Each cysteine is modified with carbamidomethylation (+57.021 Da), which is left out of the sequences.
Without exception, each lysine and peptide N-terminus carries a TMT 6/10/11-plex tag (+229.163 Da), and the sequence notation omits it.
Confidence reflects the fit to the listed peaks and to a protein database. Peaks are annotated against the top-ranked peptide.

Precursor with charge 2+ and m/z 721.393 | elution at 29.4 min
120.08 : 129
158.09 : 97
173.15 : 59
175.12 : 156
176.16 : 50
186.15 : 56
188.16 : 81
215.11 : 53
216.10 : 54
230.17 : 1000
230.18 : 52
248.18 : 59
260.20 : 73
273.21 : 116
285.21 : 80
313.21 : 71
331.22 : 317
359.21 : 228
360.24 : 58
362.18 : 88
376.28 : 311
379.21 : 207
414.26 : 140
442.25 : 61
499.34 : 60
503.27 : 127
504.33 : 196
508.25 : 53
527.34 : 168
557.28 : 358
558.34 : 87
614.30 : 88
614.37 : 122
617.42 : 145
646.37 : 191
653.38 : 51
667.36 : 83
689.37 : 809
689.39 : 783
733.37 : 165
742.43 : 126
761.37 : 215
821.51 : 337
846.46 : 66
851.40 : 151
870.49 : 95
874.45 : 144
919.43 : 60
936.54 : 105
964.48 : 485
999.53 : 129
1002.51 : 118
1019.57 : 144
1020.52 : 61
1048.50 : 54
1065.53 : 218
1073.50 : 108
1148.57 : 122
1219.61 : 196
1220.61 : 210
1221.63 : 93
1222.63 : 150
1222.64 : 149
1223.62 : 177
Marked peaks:
tag ion 230.17
p-CH4SO++ 689.39
b3-CH4SO 557.28
y5 821.51
a1 331.22
y1 376.28
b1 359.21
b5-CH4SO 761.37
y2 504.33
y3 617.42
y7-CH4SO 1019.57
b6-CH4SO 874.45
imm. F 120.08
b7-CH4SO 1002.51
y6 936.54
b4-CH4SO 614.30
b2-CH4SO 442.25
b7-H2O 1048.50
Proposed sequence: EM[Oxidation]DGFLQK
ID confidence: firm
Calculated monoisotopic mass: 1440.7688 Da | Intensity explained: 44% | Backbone bonds with an ion: 6 of 7 | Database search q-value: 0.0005 | From protein: Phosphomannomutase (Pmm2, B5DF46) | Position in protein: 23-30 | Organism: Rattus norvegicus | Stretches of unproven order: G4-F5

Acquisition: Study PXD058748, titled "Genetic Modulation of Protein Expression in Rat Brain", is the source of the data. Source species: Rattus norvegicus. Recorded for this sample: material: whole brain. The digestion used trypsin. MS instrument: Orbitrap Fusion | fragmentation: HCD.